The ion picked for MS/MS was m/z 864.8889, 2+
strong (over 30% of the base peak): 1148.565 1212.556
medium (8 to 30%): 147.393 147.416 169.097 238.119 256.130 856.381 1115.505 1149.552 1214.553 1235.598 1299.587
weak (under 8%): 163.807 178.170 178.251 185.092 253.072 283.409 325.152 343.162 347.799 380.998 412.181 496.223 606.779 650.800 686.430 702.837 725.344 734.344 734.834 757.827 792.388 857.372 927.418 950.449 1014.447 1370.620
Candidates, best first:
- SSSPASPTSASSSVM[Oxidation]SSR: very strong
Modifications: oxidation on M15 | Molecular formula: C66H113N21O31S | Error: +0.0 ppm | Explained intensity: 59% | Backbone bonds with an ion: 9 of 17 | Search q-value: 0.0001 | Stretches of unproven order: S11-V14, M15-R18
Matched peaks: 496.223 y4, 856.381 y8, 927.418 y9, 1014.447 y10, 1115.505 y11, 1212.556 y12, 606.779 y12++, 1299.587 y13, 1370.620 y14, 734.344 y15++, 792.388 y8-CH4SO, 950.449 y10-CH4SO, 725.344 y15-H2O++, 412.181 b5-H2O, 169.097 internal PA, 185.092 internal SP, 238.119 internal SPA-H2O, 256.130 internal SPA, 343.162 internal SSPA

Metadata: Species listed for the study: Spodoptera frugiperda and Trichoplusia ni. Cell pellets lysed by sonication in RapiGest, reduced/alkylated, TCA precipitated, LysC/trypsin digested, HLB desalted, offline high-pH RP fractionation into 10 pooled fractions; nanoLC-MS/MS DDA HCD on Orbitrap Fusion Lumos. Sample details: strain: High Five; material: cells; extract: tryptic peptides, high pH reversed-phase prefractionated; method: MaxQuant Andromeda peak list, HCD FTMS. The proteins were cleaved with trypsin. Note that fragments of known charge are reported as if singly charged.